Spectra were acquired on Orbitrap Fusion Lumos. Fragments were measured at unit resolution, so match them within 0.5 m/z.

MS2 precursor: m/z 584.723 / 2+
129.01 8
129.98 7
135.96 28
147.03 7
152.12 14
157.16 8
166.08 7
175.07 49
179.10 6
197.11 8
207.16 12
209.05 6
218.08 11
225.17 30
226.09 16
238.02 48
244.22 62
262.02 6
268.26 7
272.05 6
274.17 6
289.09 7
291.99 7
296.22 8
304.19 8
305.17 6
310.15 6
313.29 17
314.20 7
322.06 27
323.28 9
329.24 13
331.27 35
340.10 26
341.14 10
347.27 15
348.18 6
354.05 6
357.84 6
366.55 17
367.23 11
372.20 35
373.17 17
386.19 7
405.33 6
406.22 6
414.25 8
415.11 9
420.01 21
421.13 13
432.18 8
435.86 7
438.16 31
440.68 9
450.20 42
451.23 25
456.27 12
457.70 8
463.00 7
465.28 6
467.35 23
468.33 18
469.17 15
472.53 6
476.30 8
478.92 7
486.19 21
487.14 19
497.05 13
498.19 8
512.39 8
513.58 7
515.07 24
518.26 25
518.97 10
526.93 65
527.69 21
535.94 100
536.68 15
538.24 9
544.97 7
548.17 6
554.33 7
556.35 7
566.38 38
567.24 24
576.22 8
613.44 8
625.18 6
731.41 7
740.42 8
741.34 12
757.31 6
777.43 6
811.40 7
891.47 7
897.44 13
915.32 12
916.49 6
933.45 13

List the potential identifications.
HSDTDS[Phospho]DRR [confident]

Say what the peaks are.
157.16 = y1-H2O, 175.07 = y1, 197.11 = a2, 207.16 = b2-H2O, 225.17 = b2, 313.29 = y2-H2O or b6-H3PO4++, 322.06 = b3-H2O, 331.27 = y2, 340.10 = b3, 535.94 = p-H3PO4++, 538.24 = b5-H2O, 556.35 = b5, 625.18 = b6-H3PO4, 731.41 = y6-H3PO4, 811.40 = y6-H2O, 933.45 = y8-H3PO4

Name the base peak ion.
What appears at m/z 535.94 is p-H3PO4++, namely the whole peptide after loss of phosphoric acid.

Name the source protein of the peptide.
Translocation protein SEC62 (Sec62, Q8BU14), residues 340 to 348.